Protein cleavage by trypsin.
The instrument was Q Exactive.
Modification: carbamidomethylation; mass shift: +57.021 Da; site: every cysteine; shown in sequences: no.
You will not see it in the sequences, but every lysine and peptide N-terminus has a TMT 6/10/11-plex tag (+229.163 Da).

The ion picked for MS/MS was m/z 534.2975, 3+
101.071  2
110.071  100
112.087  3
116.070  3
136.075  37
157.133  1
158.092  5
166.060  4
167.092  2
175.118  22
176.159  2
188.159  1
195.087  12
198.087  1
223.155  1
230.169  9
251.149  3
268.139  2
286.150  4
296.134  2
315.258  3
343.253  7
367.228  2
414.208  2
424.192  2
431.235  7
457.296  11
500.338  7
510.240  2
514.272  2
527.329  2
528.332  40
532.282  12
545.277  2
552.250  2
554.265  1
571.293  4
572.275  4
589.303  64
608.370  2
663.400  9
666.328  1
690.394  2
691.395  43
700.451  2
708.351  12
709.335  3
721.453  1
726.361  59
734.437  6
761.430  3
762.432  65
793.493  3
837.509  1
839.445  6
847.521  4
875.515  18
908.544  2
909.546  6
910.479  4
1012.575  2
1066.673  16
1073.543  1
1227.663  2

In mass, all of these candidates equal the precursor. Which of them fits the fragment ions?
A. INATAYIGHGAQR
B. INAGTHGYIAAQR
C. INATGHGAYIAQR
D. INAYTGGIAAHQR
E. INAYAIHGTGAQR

E fits best. In terms of matched b and y ions, the counts are 7 for A, 6 for B, 6 for C, 7 for D and 16 for E.

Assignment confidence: confident, 99%
Fragment assignments: 110.071 H immonium | 762.432 b5 | 589.303 y6 | 726.361 y7 | 691.395 b4 | 528.332 b3 | 136.075 Y immonium | 175.118 y1 | 875.515 b6 | 195.087 HG internal | 532.282 y5 | 708.351 y7-H2O | 457.296 b2 | 230.169 tag ion | 663.400 a4 | 500.338 a3 | 343.253 b1 | 431.235 y4 | 839.445 y8 | 734.437 a5 | 158.092 y1-NH3 | 571.293 y6-H2O | 286.150 y2-NH3 | 847.521 a6 | 572.275 y6-NH3 | 910.479 y9 | 315.258 a1 | 709.335 y7-NH3 | 112.087 R-NH3 immonium | 251.149 IH internal | 514.272 y5-H2O | 101.071 Q immonium | 167.092 HG-CO internal | 1012.575 b7 | 1227.663 b10 | 296.134 HGT internal | 414.208 y4-NH3 | 223.155 IH-CO internal | 1073.543 y10